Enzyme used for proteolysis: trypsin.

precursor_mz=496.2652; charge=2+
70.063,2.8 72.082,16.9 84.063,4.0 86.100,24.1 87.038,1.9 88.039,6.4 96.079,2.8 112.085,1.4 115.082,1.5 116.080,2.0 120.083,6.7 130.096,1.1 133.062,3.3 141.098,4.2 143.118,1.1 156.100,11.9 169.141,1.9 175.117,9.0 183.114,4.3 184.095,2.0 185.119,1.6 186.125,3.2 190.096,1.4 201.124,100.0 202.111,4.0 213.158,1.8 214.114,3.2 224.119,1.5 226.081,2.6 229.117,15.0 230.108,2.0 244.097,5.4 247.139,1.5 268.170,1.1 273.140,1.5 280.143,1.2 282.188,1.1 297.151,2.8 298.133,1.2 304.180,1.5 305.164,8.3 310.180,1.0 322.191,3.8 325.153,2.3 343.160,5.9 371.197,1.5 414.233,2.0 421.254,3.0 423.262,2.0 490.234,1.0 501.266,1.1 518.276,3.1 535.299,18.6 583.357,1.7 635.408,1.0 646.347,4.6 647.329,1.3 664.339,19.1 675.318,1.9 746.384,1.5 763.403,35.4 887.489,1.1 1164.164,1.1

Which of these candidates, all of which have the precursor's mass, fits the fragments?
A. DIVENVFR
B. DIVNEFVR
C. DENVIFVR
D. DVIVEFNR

The answer is A, DIVENVFR. Number of matched b and y ions: 7 for A, 5 for B, 2 for C and 2 for D.

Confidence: high
Annotated peaks: y1+ at 175.117; y2+ at 322.191; y3+ at 421.254; y4+ at 535.299; y5+ at 664.339; y6+ at 763.403; b2+ at 229.117; y2-H2O+ at 304.180; y2-NH3+ at 305.164; y4-NH3+ at 518.276; y6-NH3+ at 746.384; b3-H2O+ at 310.180; a1+ at 88.039; a2+ at 201.124; int(NV-CO) at 186.125; int(IV) at 213.158; int(NV) at 214.114; int(VF) at 247.139; int(VEN-H2O) at 325.153; int(VEN) at 343.160; int(ENVF) at 490.234; immonium V at 72.082; immonium R-NH3 at 112.085; immonium F at 120.083